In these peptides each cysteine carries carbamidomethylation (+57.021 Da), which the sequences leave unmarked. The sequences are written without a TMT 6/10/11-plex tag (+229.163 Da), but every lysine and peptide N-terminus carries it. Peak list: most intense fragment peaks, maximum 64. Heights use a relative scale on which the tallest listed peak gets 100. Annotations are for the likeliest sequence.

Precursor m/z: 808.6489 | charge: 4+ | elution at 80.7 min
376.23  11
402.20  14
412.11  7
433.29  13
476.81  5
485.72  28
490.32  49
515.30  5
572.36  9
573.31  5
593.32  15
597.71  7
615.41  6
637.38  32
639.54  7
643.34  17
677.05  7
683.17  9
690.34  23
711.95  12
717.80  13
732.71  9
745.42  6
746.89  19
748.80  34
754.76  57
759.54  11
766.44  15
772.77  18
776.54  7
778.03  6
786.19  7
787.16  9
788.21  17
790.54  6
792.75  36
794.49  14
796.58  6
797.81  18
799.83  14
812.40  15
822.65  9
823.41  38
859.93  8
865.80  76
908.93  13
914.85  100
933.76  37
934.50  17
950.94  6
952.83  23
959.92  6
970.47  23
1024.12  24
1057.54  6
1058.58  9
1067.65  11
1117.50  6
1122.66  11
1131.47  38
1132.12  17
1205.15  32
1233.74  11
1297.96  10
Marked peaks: [(376.23, "y1 +K"), (433.29, "y2 +G"), (490.32, "y3 +G"), (637.38, "y4 +M[Oxidation]"), (766.44, "y5 +E"), (823.41, "y6 +G"), (970.47, "y7 +F"), (485.72, "y7²⁺"), (934.50, "b6"), (690.34, "b11²⁺"), (746.89, "b12²⁺ +I"), (812.40, "b13²⁺ +M"), (959.92, "b16²⁺ +PPT"), (1067.65, "b18²⁺ +QS"), (1131.47, "b19²⁺ +Q"), (754.76, "b19³⁺"), (1205.15, "b20²⁺ +F"), (1233.74, "b21²⁺ +G"), (865.80, "b22³⁺ +E"), (914.85, "b23³⁺ +M[Oxidation]"), (933.76, "b24³⁺ +G"), (952.83, "b25³⁺ +G"), (950.94, "b16-H2O²⁺"), (1058.58, "b18-H2O²⁺"), (1122.66, "b19-H2O²⁺"), (593.32, "b9²⁺ or y9²⁺"), (683.17, "y17³⁺ or b17³⁺"), (1024.12, "y17²⁺ or b17²⁺")]
Assignment: SNQLFN[Deamidated]GHGGHIMPPTQSQFGEM[Oxidation]GGK 80%; SN[Deamidated]QLFNGHGGHIMPPTQSQFGEM[Oxidation]GGK 10%
From protein: Eukaryotic translation initiation factor 4 gamma 2 (EIF4G2, P78344)
Residues: 403-428
Species: Homo sapiens
Measured neutral mass: 3230.566 Da

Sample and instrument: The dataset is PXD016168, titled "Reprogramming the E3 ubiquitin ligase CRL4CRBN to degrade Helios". The origin of the sample is Homo sapiens. Sample conditions: run type: fraction series; strain: Jurkat; material: cells; health: T-cell acute lymphoblastic leukemia cell line; time: 4 hours; tmt channels: vehicle (DMSO) x3, ALV1 1 µM, ALV2 1 µM; fraction: 3. Enzyme: trypsin. MS instrument: Orbitrap Fusion Lumos | fragmentation: CID. Fragment tolerance: 0.5 m/z.